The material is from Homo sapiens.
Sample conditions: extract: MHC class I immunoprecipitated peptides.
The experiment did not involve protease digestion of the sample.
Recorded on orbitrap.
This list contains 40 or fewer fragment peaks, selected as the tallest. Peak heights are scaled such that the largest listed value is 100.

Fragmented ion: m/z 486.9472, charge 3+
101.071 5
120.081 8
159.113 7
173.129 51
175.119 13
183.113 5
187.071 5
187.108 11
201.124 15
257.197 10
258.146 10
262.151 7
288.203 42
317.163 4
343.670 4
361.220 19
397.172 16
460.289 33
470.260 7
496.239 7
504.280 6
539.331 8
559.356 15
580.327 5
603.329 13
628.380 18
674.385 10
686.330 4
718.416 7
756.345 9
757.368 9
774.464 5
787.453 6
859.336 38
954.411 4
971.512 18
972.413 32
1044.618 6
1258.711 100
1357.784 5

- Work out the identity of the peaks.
  y11 (1258.711), a2 (173.129), y2 (288.203), b2 (201.124), y1 (175.119), y6 (718.416), y4 (504.280), y9 (1044.618), y10(2+) (580.327), y12 (1357.784), b2-H2O (183.113)

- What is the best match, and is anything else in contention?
  TVVDRAVTITDLR - 0.99

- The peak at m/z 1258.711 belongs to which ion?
  What appears at m/z 1258.711 is y11, namely the last 11 residues (VDRAVTITDLR), charge 1+.

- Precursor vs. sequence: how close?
  A theoretical m/z of 486.9473 puts the error at -0.3 ppm.

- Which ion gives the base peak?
  The peak at m/z 1258.711 belongs to y11, i.e. the last 11 residues (VDRAVTITDLR), charge 1+.

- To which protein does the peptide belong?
  STAM-binding protein (STAMBP, O95630), residues 412 to 424.